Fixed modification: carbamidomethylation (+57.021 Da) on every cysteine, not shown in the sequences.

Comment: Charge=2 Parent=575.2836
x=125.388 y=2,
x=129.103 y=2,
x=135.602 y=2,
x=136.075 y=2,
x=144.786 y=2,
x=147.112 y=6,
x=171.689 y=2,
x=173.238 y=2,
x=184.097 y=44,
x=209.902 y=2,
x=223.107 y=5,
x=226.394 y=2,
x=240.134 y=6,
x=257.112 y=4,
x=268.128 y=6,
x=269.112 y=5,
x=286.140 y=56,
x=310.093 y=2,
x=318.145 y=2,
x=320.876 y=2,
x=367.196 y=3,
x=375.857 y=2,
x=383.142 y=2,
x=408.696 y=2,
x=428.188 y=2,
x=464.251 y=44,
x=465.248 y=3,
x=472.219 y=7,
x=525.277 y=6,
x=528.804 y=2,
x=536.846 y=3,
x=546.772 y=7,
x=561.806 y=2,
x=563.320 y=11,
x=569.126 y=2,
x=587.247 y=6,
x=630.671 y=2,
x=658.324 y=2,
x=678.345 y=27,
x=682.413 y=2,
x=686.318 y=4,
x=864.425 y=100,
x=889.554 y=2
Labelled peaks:
864.425,y7
286.140,b2
464.251,y4
678.345,y6
563.320,y5
472.219,b3
546.772,y8^2
268.128,b2-H2O
587.247,b4
147.112,y1
269.112,b2-NH3
686.318,b5
367.196,y3
658.324,a5
318.145,internal PGY
129.103,y1-H2O
136.075,Y immonium
Proposed peptide: GK(succ)WDVPGYK
Assignment confidence: very high
PTMs: succinylation on K2
Elemental formula: C54H76N12O16
Calculated monoisotopic mass: 1148.5502 Da
Explained intensity: 73%
From protein: ATP synthase subunit d, mitochondrial (ATP7, P30902)
Measured neutral mass: 1148.553 Da
Residues the ladder does not order: G7-Y8

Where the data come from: The sample was taken from Saccharomyces cerevisiae. Digestion enzyme: trypsin. Instrument and fragmentation method: LTQ Orbitrap Elite, HCD.